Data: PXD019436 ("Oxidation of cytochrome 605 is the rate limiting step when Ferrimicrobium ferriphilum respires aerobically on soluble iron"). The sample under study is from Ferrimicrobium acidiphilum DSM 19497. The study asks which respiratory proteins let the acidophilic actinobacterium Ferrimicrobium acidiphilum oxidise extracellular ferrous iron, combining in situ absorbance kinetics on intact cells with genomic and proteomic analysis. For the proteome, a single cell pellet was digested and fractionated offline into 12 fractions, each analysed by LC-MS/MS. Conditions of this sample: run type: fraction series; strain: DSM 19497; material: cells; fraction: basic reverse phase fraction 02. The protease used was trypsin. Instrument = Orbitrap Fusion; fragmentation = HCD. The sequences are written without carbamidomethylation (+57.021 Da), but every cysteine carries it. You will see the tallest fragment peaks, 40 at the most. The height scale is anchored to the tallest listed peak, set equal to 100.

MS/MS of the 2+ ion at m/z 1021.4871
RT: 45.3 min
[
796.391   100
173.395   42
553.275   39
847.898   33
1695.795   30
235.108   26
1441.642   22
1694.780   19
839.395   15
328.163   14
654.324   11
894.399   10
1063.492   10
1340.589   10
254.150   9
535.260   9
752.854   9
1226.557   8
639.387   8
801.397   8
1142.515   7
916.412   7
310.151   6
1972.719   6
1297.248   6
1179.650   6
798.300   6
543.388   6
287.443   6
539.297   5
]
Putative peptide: YALPGVTNYFDFTPQHTA - 99%
Molecular formula: C96H132N22O28
Monoisotopic mass: 2040.9581 Da
Precursor mass error: +0.7 ppm
Bonds covered: 11 of 17
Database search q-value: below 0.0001
Protein: Cytochrome c oxidase subunit 2 (ctaC1, A0A0D8FYN9)
Protein positions: 202-219
Taxon: Ferrimicrobium acidiphilum
Precursor neutral mass: 2040.960 Da
Specificity: one end was not made by the enzyme
Assignments: 235.108 b2, 254.150 int PGV, 310.151 y3-H2O, 328.163 y3, 535.260 y5-H2O, 553.275 y5, 654.324 y6, 801.397 y7, 839.395 y15-NH3++, 847.898 y15++, 916.412 y8, 1063.492 y9, 1226.557 y10, 1340.589 y11, 1441.642 y12, 1694.780 y15, 1695.795 y15 13C